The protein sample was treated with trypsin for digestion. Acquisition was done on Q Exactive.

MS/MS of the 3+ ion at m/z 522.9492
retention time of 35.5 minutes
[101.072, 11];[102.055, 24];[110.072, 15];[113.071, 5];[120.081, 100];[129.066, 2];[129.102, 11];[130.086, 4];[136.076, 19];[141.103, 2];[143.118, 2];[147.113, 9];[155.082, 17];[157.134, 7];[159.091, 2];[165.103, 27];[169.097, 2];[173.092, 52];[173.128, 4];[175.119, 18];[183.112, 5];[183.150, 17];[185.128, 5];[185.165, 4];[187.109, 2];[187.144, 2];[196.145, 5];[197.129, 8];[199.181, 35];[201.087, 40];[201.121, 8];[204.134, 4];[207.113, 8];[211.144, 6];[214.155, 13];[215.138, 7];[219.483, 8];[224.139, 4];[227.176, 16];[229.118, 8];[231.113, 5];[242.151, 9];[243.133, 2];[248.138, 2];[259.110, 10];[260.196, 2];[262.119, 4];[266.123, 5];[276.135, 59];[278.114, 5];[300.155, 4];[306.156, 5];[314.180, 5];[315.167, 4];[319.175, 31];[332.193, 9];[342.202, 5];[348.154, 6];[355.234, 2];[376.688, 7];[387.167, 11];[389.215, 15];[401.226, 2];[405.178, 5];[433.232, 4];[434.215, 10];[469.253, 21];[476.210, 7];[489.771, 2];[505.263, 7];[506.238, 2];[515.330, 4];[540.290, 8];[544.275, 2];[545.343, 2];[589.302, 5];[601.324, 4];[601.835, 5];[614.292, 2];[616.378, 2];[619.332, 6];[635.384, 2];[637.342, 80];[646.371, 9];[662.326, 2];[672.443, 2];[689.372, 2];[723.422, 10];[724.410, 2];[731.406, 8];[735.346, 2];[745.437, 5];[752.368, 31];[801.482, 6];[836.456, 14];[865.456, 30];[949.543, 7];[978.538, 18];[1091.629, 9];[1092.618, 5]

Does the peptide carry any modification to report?
None.

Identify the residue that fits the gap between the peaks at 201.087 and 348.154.
The difference is 147.067, which corresponds to phenylalanine (F), residue mass 147.068.

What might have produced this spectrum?
AEFQIIIDPAHQGK - 0.99

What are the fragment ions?
120.08 = imm F, 637.34 = y6, 276.14 = FQ internal, 173.09 = a2, 201.09 = b2, 199.18 = II-CO internal, 319.18 = y6 2+, 752.37 = y7, 865.46 = y8, 102.06 = imm E, 469.25 = y4, 978.54 = y9, 227.18 = II internal, 110.07 = imm H, 214.16 = QI-CO internal, 101.07 = imm Q, 387.17 = EFQ-H2O internal, 129.10 = y1-H2O, 434.22 = PAHQ internal, 242.15 = QI internal, 332.19 = y3, 147.11 = y1, 1091.63 = y10, 229.12 = ID internal, 540.29 = y5, 476.21 = b4, 376.69 = y7 2+, 348.15 = b3, 266.12 = HQ internal, 342.20 = IID internal, 405.18 = EFQ internal, 601.84 = y11-NH3 2+, 589.30 = b5, 306.16 = PAH internal, 204.13 = y2, 130.09 = y1-NH3, 315.17 = y3-NH3, 433.23 = y8 2+, 735.35 = y7-NH3, 169.10 = PA internal, 355.23 = QII internal, 187.11 = y2-NH3, 141.10 = PA-CO internal, 489.77 = y9 2+, 248.14 = FQ-CO internal

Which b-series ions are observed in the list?
b2, b3, b4 and b5.

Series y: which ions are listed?
y1, y2, y3, y4, y5, y6, y7, y8, y9 and y10.

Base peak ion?
For m/z 120.081, the assignment is imm F: the immonium ion of phenylalanine.